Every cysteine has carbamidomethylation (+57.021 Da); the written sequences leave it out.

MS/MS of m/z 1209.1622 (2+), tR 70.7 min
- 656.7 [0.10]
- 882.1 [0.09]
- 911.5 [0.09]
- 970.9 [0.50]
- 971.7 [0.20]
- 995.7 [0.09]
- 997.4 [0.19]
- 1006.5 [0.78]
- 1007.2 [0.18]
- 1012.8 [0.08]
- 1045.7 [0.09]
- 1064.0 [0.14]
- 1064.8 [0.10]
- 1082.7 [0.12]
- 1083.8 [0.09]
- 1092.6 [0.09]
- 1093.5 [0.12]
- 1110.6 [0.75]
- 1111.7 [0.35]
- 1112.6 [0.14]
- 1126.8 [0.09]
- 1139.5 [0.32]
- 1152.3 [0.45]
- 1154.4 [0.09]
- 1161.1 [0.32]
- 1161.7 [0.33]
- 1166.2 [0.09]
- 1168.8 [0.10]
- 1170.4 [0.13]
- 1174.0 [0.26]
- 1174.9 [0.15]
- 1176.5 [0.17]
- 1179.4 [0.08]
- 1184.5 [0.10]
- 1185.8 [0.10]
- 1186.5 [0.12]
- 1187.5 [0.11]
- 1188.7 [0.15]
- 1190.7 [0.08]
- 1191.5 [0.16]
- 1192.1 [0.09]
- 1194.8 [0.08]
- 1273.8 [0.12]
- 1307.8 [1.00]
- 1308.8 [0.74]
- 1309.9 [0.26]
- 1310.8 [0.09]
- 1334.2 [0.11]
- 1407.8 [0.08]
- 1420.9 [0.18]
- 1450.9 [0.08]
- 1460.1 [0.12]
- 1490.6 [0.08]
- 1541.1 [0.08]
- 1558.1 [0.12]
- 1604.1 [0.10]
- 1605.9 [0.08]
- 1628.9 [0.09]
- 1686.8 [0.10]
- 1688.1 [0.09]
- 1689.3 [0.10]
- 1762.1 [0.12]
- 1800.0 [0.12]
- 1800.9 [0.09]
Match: YQDAPGVEHIPVVQIDLSVPLK
How sure: highly likely, 90%
Close rivals: none close
Formula: C111H177N27O33; Calculated monoisotopic mass: 2416.3002 Da; Error: +4.0 ppm; Taxon: Mus musculus; Measured neutral mass: 2416.310 Da
Fragment ions:
- 656.7 [0.10] [unassigned]
- 882.1 [0.09] [unassigned]
- 911.5 [0.09] [unassigned]
- 970.9 [0.50] [y18^2+]
- 971.7 [0.20] [unassigned]
- 995.7 [0.09] [unassigned]
- 997.4 [0.19] [b9]
- 1006.5 [0.78] [y19^2+]
- 1007.2 [0.18] [unassigned]
- 1012.8 [0.08] [y9]
- 1045.7 [0.09] [unassigned]
- 1064.0 [0.14] [unassigned]
- 1064.8 [0.10] [unassigned]
- 1082.7 [0.12] [unassigned]
- 1083.8 [0.09] [unassigned]
- 1092.6 [0.09] [b10-H2O]
- 1093.5 [0.12] [b10-NH3]
- 1110.6 [0.75] [b10]
- 1111.7 [0.35] [y10]
- 1112.6 [0.14] [y10 13C]
- 1126.8 [0.09] [unassigned]
- 1139.5 [0.32] [unassigned]
- 1152.3 [0.45] [unassigned]
- 1154.4 [0.09] [unassigned]
- 1161.1 [0.32] [unassigned]
- 1161.7 [0.33] [unassigned]
- 1166.2 [0.09] [unassigned]
- 1168.8 [0.10] [unassigned]
- 1170.4 [0.13] [unassigned]
- 1174.0 [0.26] [unassigned]
- 1174.9 [0.15] [unassigned]
- 1176.5 [0.17] [unassigned]
- 1179.4 [0.08] [unassigned]
- 1184.5 [0.10] [unassigned]
- 1185.8 [0.10] [unassigned]
- 1186.5 [0.12] [unassigned]
- 1187.5 [0.11] [unassigned]
- 1188.7 [0.15] [unassigned]
- 1190.7 [0.08] [unassigned]
- 1191.5 [0.16] [unassigned]
- 1192.1 [0.09] [unassigned]
- 1194.8 [0.08] [unassigned]
- 1273.8 [0.12] [unassigned]
- 1307.8 [1.00] [y12]
- 1308.8 [0.74] [y12 13C]
- 1309.9 [0.26] [unassigned]
- 1310.8 [0.09] [unassigned]
- 1334.2 [0.11] [unassigned]
- 1407.8 [0.08] [unassigned]
- 1420.9 [0.18] [y13]
- 1450.9 [0.08] [unassigned]
- 1460.1 [0.12] [unassigned]
- 1490.6 [0.08] [unassigned]
- 1541.1 [0.08] [unassigned]
- 1558.1 [0.12] [unassigned]
- 1604.1 [0.10] [unassigned]
- 1605.9 [0.08] [unassigned]
- 1628.9 [0.09] [b15-H2O]
- 1686.8 [0.10] [unassigned]
- 1688.1 [0.09] [unassigned]
- 1689.3 [0.10] [unassigned]
- 1762.1 [0.12] [unassigned]
- 1800.0 [0.12] [unassigned]
- 1800.9 [0.09] [unassigned]

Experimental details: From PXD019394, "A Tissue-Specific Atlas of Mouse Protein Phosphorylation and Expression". Sample from Mus musculus. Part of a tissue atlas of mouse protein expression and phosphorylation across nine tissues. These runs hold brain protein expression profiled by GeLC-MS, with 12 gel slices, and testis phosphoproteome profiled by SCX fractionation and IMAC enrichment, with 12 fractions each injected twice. Sample details: run type: fraction series; material: brain; extract: whole proteome, in-gel tryptic digest; fraction: 4. Enzyme used for proteolysis: trypsin. Spectra were recorded on LTQ Orbitrap using CID fragmentation. Fragment masses are of low resolution, good to about 0.5 m/z.